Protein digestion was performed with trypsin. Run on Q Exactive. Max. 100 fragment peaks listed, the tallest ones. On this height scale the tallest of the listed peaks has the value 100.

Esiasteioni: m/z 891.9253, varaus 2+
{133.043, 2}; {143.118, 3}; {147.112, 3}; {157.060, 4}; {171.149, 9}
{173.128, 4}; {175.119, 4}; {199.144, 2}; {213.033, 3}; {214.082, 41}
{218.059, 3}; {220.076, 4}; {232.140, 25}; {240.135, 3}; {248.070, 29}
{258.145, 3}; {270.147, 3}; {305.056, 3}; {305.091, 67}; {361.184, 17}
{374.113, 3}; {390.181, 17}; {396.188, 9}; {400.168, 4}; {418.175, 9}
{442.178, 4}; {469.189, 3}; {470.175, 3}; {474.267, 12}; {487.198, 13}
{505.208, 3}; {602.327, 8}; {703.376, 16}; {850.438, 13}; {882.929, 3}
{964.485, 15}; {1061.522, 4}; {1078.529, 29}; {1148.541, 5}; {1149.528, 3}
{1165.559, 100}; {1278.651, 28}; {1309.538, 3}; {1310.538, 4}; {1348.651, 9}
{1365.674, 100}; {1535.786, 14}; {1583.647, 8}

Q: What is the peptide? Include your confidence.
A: SC(cam)GISISNNFTQIEGR (confident, 99%)

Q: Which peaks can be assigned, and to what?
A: 133.043 = immonium C(cam) | 175.119 = y1 | 218.059 = internal C(cam)G | 220.076 = a2 | 232.140 = y2 | 240.135 = internal GIS-H2O | 248.070 = b2 | 258.145 = internal GIS | 305.091 = b3 | 361.184 = y3 | 390.181 = a4 | 400.168 = b4-H2O | 418.175 = b4 | 474.267 = y4 | 487.198 = b5-H2O | 505.208 = b5 | 602.327 = y5 | 703.376 = y6 | 850.438 = y7 | 882.929 = parent-H2O^2 | 964.485 = y8 | 1078.529 = y9 | 1148.541 = y10-NH3 | 1165.559 = y10 | 1278.651 = y11 | 1348.651 = y12-NH3 | 1365.674 = y12 | 1535.786 = y14